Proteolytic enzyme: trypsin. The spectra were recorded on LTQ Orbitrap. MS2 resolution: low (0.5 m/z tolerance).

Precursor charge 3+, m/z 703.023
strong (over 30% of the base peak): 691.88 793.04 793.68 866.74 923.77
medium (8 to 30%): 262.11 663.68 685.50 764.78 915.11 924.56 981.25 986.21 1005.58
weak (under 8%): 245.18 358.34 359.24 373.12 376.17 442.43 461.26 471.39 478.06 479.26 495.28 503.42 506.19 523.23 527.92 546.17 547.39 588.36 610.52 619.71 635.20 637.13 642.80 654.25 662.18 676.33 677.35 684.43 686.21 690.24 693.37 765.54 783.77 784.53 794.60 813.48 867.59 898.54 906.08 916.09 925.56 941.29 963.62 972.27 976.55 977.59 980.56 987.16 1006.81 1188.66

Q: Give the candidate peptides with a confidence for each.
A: FNNFGMASALIQHEFRPK - 0.99

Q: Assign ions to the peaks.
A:
y5 676.33
y6 813.48
y11++ 663.68
y13++ 764.78
y14++ 793.04
y15++ 866.74
y16++ 923.77
y17++ 980.56
b2 262.11
b3 376.17
b4 523.23
b17++ 981.25
b2-NH3 245.18
b4-NH3 506.19
b6-H2O 693.37

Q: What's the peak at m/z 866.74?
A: The peak at m/z 866.74 is y15++: the last 15 residues (FGMASALIQHEFRPK), charge 2+.

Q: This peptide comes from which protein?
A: Mitochondrial outer membrane protein porin 2 (VDAC2, Q6L5I5), residues 235 to 252.

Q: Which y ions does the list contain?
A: y5, y6, y11, y13, y14, y15, y16 and y17.